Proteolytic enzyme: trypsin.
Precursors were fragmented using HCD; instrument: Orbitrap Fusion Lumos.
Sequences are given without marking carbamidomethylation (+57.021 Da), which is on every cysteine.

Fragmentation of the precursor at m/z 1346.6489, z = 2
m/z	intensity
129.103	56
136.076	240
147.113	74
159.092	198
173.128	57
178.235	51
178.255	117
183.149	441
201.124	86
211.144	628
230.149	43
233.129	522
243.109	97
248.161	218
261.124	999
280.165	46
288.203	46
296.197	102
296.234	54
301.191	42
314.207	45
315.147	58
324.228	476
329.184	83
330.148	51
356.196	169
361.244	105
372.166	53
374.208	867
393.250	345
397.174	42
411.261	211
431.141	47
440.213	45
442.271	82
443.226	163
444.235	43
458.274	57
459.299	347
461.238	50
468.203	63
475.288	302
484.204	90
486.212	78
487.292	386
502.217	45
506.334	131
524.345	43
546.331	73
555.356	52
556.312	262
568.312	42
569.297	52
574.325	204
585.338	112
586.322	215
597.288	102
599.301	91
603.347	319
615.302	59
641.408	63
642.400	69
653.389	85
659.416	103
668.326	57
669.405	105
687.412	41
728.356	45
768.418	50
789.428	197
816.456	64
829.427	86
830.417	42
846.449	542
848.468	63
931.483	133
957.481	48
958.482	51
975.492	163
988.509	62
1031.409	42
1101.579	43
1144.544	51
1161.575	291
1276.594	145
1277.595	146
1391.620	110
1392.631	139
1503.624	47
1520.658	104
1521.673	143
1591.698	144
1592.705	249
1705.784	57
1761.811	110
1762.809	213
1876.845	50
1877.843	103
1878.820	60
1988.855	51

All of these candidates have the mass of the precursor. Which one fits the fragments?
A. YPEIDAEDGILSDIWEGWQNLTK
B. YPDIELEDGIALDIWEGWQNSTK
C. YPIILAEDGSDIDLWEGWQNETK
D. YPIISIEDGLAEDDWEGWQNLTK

D - YPIISIEDGLAEDDWEGWQNLTK.

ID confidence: 99%
Annotated peaks:
  129.103 y1-H2O
  136.076 imm(Y)
  147.113 y1
  159.092 imm(W)
  173.128 int IS-CO
  183.149 int PI-CO
  201.124 int IS
  211.144 int PI
  230.149 y2-H2O
  233.129 a2
  243.109 b2-H2O
  248.161 y2
  261.124 b2
  296.197 int IIS-H2O
  314.207 int IIS
  315.147 int WQ
  324.228 int PII
  329.184 int NLT
  356.196 b3-H2O
  361.244 y3
  372.166 int GWQ
  374.208 b3
  411.261 int PIIS
  431.141 int AEDD
  459.299 a4
  475.288 y4
  486.212 int GWQN
  487.292 b4
  524.345 int PIISI
  546.331 a5
  556.312 b5-H2O
  574.325 b5
  585.338 y5-H2O
  586.322 y5-NH3
  603.347 y5
  653.389 int PIISIE
  659.416 a6
  669.405 b6-H2O
  687.412 b6
  789.428 y6
  816.456 b7
  829.427 y7-NH3
  846.449 y7
  931.483 b8
  957.481 y8-H2O
  958.482 y8-H2O iso1
  975.492 y8
  988.509 b9
  1101.579 b10
  1144.544 y9-NH3
  1161.575 y9
  1276.594 y10
  1277.595 y10 iso1
  1391.620 y11
  1392.631 y11 iso1
  1503.624 y12-NH3
  1520.658 y12
  1521.673 y12 iso1
  1591.698 y13
  1592.705 y13 iso1
  1761.811 y15
  1762.809 y15 iso1
  1876.845 y16
  1877.843 y16 iso1
  1988.855 y17-NH3